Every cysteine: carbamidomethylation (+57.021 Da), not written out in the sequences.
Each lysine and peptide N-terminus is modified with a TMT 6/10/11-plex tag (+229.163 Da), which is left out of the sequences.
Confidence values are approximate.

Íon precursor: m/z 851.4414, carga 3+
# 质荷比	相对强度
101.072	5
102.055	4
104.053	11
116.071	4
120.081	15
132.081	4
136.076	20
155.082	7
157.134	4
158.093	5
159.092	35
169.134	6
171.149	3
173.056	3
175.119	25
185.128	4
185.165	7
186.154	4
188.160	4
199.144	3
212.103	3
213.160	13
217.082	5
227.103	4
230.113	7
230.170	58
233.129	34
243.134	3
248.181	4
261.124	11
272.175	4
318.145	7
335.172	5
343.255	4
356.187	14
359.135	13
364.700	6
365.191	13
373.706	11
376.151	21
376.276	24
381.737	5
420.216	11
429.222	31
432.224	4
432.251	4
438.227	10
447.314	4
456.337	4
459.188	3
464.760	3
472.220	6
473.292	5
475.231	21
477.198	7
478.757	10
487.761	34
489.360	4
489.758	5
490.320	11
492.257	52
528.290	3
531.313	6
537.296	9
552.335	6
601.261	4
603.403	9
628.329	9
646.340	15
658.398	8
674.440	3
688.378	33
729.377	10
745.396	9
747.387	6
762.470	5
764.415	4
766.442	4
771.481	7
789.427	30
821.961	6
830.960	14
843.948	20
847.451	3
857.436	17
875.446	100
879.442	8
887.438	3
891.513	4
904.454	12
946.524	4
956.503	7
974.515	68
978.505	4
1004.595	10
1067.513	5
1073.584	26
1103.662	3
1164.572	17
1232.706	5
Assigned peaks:
mz,ion
175.119,y_1+ +R
492.257,y_4+ +PGY
688.378,y_6+ +PV
789.427,y_7+ +T
904.454,y_8+ +D
1067.513,y_9+ +Y
1164.572,y_10+ +P
531.313,b_2+ +W(ox)V
646.340,b_3+ +D
747.387,b_4+ +T
875.446,b_5+ +Q
974.515,b_6+ +V
1073.584,b_7+ +V
158.093,y_1-NH3+
475.231,y_4-NH3+
628.329,b_3-H2O+
729.377,b_4-H2O+
857.436,b_5-H2O+
956.503,b_6-H2O+
847.451,a_5+
946.524,a_6+
155.082,int. PG
157.134,int. LA-CO
171.149,int. VV-CO
185.128,int. LA
185.165,int. VL-CO
199.144,int. VV
212.103,int. TQ-H2O
213.160,int. VL
217.082,int. DT
230.113,int. TQ
233.129,int. PY-CO
261.124,int. PY
318.145,int. PGY
376.151,int. PYD
477.198,int. PYDT
101.072,Q immonium
104.053,M immonium
136.076,Y immonium
159.092,W immonium
230.170,tag ion
Proposed peptide: W(ox)VDTQVVLAMPYDTPVPGYR
Assignment confidence: medium

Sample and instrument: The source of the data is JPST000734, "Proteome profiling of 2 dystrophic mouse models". This sample is of Mus musculus origin. Sample details: strain: C57BL/6 background; material: tibialis anterior muscle; health: mixed: healthy and Duchenne muscular dystrophy models; multiplexed genotypes: wild type, mdx, mdx52 (3 mice each); fraction: IEF fraction 24. Digestion of the proteins employed trypsin. Acquisition: HCD on Q Exactive.